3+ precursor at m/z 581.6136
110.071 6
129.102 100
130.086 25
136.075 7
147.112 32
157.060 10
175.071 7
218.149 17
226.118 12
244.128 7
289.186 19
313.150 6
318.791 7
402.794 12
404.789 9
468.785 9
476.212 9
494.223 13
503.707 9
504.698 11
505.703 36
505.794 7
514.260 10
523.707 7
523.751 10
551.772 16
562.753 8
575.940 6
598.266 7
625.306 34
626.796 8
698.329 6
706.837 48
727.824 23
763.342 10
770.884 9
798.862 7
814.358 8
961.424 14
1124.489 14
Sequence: SDKYFHARGNYDAAK
Probability: 99%
Modified residues: none; Precursor mass error: +1.0 ppm; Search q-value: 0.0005; Order taken from the database: S1-D2, H6-D12
Fragment annotation:
- imm H, 110.071
- y1-H2O+, 129.102
- y1-NH3+, 130.086
- imm Y, 136.075
- y1+, 147.112
- a2+, 175.071
- y2+, 218.149
- internal-DK, 244.128
- y3+, 289.186
- b3-H2O+, 313.150
- b4-H2O+, 476.212
- b4+, 494.223
- y13+++, 514.260
- y10++, 551.772
- parent-NH3+++, 575.940
- y11++, 625.306
- y12-NH3++, 698.329
- y12++, 706.837
- b12++, 727.824
- b13++, 763.342
- y13++, 770.884
- b14++, 798.862

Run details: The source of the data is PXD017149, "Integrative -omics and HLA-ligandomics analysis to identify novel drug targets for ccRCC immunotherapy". The origin of the sample is Homo sapiens. Sample details: material: tumor tissue; clinical group: clear cell renal cell carcinoma; extract: HLA class II peptides (Tü39 and L243 immunoprecipitation). Prep note: protease digestion skipped. Tandem mass spectra were obtained on LTQ Orbitrap by means of HCD fragmentation.